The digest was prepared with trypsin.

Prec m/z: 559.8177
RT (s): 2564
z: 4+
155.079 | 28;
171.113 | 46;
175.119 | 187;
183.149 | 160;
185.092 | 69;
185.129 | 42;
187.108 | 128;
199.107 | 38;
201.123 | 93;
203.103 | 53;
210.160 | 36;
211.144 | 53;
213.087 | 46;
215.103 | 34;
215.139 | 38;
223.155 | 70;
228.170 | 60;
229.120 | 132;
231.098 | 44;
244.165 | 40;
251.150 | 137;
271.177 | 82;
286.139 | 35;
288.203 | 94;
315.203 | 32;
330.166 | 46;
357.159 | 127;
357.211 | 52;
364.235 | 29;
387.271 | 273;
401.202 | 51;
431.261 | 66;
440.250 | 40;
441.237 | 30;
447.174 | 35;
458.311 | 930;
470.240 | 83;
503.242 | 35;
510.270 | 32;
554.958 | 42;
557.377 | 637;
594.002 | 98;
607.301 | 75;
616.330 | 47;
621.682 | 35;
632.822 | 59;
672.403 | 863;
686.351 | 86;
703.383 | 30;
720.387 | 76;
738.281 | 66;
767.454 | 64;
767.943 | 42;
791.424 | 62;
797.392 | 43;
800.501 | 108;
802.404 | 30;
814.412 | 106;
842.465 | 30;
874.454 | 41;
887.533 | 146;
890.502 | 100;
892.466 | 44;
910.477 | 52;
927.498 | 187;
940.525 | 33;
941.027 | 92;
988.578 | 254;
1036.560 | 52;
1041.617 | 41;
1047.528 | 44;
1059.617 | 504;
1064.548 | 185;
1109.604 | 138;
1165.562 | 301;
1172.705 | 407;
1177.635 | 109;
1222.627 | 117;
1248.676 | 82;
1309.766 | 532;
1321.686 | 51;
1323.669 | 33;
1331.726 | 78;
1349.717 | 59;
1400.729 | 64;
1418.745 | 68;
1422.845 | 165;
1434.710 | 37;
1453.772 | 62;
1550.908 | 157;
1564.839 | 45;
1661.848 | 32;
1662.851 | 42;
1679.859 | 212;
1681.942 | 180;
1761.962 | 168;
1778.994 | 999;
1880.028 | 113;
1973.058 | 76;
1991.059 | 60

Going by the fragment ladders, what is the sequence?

The precursor's neutral mass is 2235.242 Da, given m/z 559.8177 and charge 4+.

Start at 19.018 (water plus a proton) and follow the y series from the C-terminus:
y1 175.119: +156.101 = R
y2 288.203: +113.084 = L/I
y3 387.271: +99.068 = V
y4 458.311: +71.040 = A
y5 557.377: +99.066 = V
y6 672.403: +115.026 = D
y7 800.501: +128.098 = K
y8 887.533: +87.032 = S
y9 988.578: +101.045 = T
y10 1059.617: +71.039 = A
y11 1172.705: +113.088 = L/I
y12 1309.766: +137.061 = H
y13 1422.845: +113.079 = L/I
y14 1550.908: +128.063 = Q
y15 1681.942: +131.034 = M
y16 1778.994: +97.052 = P
y17 1880.028: +101.034 = T
Last y -> MH+ (whole peptide): 356.22 = an unresolved gap

Reading the b ions from the N-terminus, with a proton (1.007) as the start:
b2 228.170: +227.163 = tentatively K + V, order unknown
b3 357.211: +129.041 = E
b? 686.351: +329.140 = an unresolved gap
b? 814.412: +128.061 = Q
b? 927.498: +113.086 = L/I
b? 1064.548: +137.050 = H
b? 1177.635: +113.087 = L/I
b? 1248.676: +71.041 = A
b? 1349.717: +101.041 = T
b? 1564.839: +215.122 = tentatively K + S, order unknown
b? 1679.859: +115.020 = D

Partial sequence: {227.163}ETPMQLHLATSKDVAVLR. L = Leu or Ile.

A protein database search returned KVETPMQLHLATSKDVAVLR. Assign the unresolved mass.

KV accounts for the 227.163 gap (calc. 227.163).
Its calculated mass is 2235.241 Da, and the precursor gives 2235.242.

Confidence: near certain, 99%
What each peak is: 1778.994 (y16+), 458.311 (y4+), 672.403 (y6+), 557.377 (y5+), 1309.766 (y12+), 1059.617 (y10+), 1172.705 (y11+), 387.271 (y3+), 988.578 (y9+), 1679.859 (b15+), 927.498 (b8+), 175.119 (y1+), 1064.548 (b9+), 1681.942 (y15+), 1761.962 (y16-NH3+), 1422.845 (y13+), 1550.908 (y14+), 887.533 (y8+), 251.150 (int LH), 229.120 (int VE), 187.108 (int DV-CO), 357.159 (int PMQ), 1880.028 (y17+), 1177.635 (b10+), 800.501 (y7+), 814.412 (b7+), 288.203 (y2+), 201.123 (int VE-CO), 686.351 (b6+), 470.240 (int PMQL), 1248.676 (b11+), 271.177 (y2-NH3+), 1331.726 (b12-H2O+), 720.387 (int PMQLHL), 607.301 (int PMQLH), 223.155 (int LH-CO), 1418.745 (b13-H2O+), 1991.059 (y18-H2O+), 228.170 (b2+), 1349.717 (b12+), 211.144 (b2-NH3+), 203.103 (int ET-CO), 1036.560 (a9+), 357.211 (b3+), 910.477 (b8-NH3+), 616.330 (b11-NH3++), 171.113 (int VA), 330.166 (int VET), 213.087 (int ET-H2O), 1564.839 (b14+), 1047.528 (b9-NH3+), 231.098 (int ET), 797.392 (b7-NH3+), 185.129 (int LA), 1662.851 (b15-NH3+), 1041.617 (y10-H2O+), 440.250 (b4-H2O+), 199.107 (int TP), 210.160 (b2-H2O+), 286.139 (int DVA), 215.103 (int DV), 940.525 (y17++), 1661.848 (b15-H2O+), 441.237 (b4-NH3+), 703.383 (y19+++), 364.235 (int LHL)
Probably co-isolated: AGATLVPEHSWVDAPK (3+), giving 244.165 (y2+), 315.203 (y3+), 802.404 (y7+), 1165.562 (y10+), 1434.710 (b14+)